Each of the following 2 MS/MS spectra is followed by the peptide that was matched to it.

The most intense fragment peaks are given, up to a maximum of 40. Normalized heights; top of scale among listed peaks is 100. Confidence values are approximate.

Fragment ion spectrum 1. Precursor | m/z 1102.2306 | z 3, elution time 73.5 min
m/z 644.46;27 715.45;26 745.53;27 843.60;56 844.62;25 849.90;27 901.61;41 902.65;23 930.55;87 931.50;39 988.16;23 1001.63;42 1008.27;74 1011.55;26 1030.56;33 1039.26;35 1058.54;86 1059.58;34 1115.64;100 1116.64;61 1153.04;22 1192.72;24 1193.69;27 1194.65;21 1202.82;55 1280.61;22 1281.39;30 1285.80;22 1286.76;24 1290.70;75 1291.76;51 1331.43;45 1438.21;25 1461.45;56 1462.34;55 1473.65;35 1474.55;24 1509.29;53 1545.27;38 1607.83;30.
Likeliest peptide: GGVGIPTYGVGAGGFPGYGVGAGAGLGGASQAAAAAAAAK
Estimated probability: 90%
Theoretical neutral mass: 3303.6636 Da
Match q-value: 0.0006
From protein: Elastin (Eln, Q99372)
Assignments: 644.46 y8 | 715.45 y9 | 745.53 b8 | 843.60 y10 | 844.62 y10+i | 849.90 y22(2+) | 901.61 b10 | 902.65 b10+i | 930.55 y11 | 931.50 y11+i | 1001.63 y12 | 1008.27 y25(2+) | 1011.55 b12-H2O | 1039.26 b25(2+) | 1058.54 y13 | 1059.58 y13+i | 1115.64 y14 | 1116.64 y14+i | 1153.04 b28(2+) | 1193.69 y30-H2O(2+) | 1202.82 y30(2+) | 1280.61 y32(2+) | 1285.80 y16 | 1286.76 b31-H2O(2+) | 1290.70 b15 | 1291.76 b15+i | 1331.43 b32(2+) | 1438.21 b35(2+) | 1461.45 y35(2+) | 1473.65 b36(2+) | 1607.83 b18

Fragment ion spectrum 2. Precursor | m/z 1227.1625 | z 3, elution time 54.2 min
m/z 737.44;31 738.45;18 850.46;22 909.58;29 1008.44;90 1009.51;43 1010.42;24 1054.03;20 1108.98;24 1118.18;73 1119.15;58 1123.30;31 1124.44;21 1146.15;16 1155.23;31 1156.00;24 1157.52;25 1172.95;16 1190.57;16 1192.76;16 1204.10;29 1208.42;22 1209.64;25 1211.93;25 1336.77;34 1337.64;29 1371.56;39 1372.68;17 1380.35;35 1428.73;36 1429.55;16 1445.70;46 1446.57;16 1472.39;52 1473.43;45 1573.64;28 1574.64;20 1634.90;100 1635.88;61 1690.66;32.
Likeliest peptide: APDQPLDSPHVC(cam)QPC(cam)DC(cam)ESDFTDGTC(cam)EDLTGR
Estimated probability: 90%
Theoretical neutral mass: 3678.4603 Da
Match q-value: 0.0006
From protein: Laminin subunit alpha-5 (Lama5, F1MAN8)
Assignments: 737.44 b7 | 738.45 b7+i | 850.46 y7 | 909.58 b16(2+) | 1008.44 y9 | 1009.51 y9+i | 1054.03 b18(2+) | 1108.98 y19-H2O(2+) | 1118.18 y19(2+) | 1123.30 y10 | 1124.44 y10+i | 1146.15 b20-H2O(2+) | 1155.23 b20(2+) | 1157.52 b11 | 1172.95 y20-H2O(2+) | 1336.77 b23(2+) | 1371.56 y12 | 1372.68 y12+i | 1380.35 y23(2+) | 1428.73 y24(2+) | 1445.70 b13 | 1446.57 b13+i | 1472.39 y25(2+) | 1573.64 y14 | 1574.64 y14+i | 1634.90 y28(2+)

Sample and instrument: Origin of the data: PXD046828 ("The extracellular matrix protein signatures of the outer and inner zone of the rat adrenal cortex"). The sample analysed here came from Rattus norvegicus. The study compares the extracellular matrix proteome of the outer fraction (capsule, subcapsular cells and zona glomerulosa) and the inner fraction (zona fasciculata/reticularis) of the rat adrenal cortex after decellularization. Samples from male and female rats (three pooled samples per sex and fraction, five animals each) were also compared by sex using label-free quantification. Decellularized ECM pellets solubilized in sodium deoxycholate, reduced, alkylated, trypsin digested, C18 desalted; EASY-nLC Reprosil C18-AQ 80 min gradient, LTQ-Orbitrap Velos positive DDA, CID top 21, label-free LFQ. Conditions of this sample: strain: Sprague-Dawley; extract: decellularized extracellular matrix; sex: female. The sample was digested using trypsin. Fragmentation by CID; spectra measured on LTQ Orbitrap Velos. Expect fragment mass errors of up to 0.5 m/z.